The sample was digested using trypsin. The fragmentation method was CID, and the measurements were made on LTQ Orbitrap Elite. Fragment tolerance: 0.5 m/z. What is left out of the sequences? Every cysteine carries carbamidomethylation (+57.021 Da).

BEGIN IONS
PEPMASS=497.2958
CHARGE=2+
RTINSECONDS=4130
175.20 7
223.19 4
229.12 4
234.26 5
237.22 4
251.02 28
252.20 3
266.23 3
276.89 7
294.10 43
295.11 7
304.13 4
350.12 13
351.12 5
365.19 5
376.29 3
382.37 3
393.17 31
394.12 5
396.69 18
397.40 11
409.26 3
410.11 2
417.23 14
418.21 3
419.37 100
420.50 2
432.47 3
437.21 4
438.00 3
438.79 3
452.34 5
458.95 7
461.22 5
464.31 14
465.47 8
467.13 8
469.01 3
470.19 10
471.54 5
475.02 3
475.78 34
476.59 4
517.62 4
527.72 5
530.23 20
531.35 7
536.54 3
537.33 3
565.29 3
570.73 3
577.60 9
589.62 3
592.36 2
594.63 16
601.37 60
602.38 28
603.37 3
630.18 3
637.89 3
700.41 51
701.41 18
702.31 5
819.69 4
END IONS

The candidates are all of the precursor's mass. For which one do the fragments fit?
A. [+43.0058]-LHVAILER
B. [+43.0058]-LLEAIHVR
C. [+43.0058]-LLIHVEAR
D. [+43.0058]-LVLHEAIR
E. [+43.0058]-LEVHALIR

A; [+43.0058]-LHVAILER.

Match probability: 0.85
Peak identities:
y1	175.20
b2	294.10
y2	304.13
a3	365.19
b3	393.17
b3 isotope	394.12
y3	417.23
y3 isotope	418.21
y7^2+	419.37
b4	464.31
y4	530.23
y4 isotope	531.35
y5	601.37
y5 isotope	602.38
y6	700.41
y6 isotope	701.41